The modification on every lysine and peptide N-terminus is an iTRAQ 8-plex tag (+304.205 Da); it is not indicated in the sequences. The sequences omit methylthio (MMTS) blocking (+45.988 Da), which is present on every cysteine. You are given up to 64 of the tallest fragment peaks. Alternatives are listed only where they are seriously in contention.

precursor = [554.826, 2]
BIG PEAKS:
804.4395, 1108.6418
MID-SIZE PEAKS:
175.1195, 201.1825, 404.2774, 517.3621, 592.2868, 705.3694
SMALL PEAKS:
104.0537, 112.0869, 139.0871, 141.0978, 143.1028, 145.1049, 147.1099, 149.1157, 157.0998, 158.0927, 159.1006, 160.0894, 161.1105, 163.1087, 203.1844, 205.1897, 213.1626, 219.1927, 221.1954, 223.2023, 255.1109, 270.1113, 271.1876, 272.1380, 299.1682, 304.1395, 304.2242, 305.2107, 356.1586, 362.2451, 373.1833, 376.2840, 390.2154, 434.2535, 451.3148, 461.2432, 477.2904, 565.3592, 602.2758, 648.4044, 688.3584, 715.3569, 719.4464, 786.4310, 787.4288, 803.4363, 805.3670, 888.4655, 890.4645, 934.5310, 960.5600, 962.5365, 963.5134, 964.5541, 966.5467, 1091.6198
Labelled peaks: 175.1195 [y1]; 390.2154 [y3]; 461.2432 [y4]; 592.2868 [y5]; 705.3694 [y6]; 404.2774 [b1]; 517.3621 [b2]; 648.4044 [b3]; 719.4464 [b4]; 934.5310 [b6]; 158.0927 [y1-NH3]; 272.1380 [y2-NH3]; 373.1833 [y3-NH3]; 688.3584 [y6-NH3]; 376.2840 [a1]; 1108.6418 [precursor]; 104.0537 [imm. M]; 112.0869 [imm. R-NH3]; 305.2107 [cleaved tag]
Proposed peptides:
1. VIMATNR - 50%
2. VLMATNR - 50%

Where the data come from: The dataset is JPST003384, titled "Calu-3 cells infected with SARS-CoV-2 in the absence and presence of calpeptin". Species of origin: Homo sapiens. The sample: strain: Calu-3; material: cells. The proteins had been digested by trypsin. MS/MS acquired on TripleTOF 5600.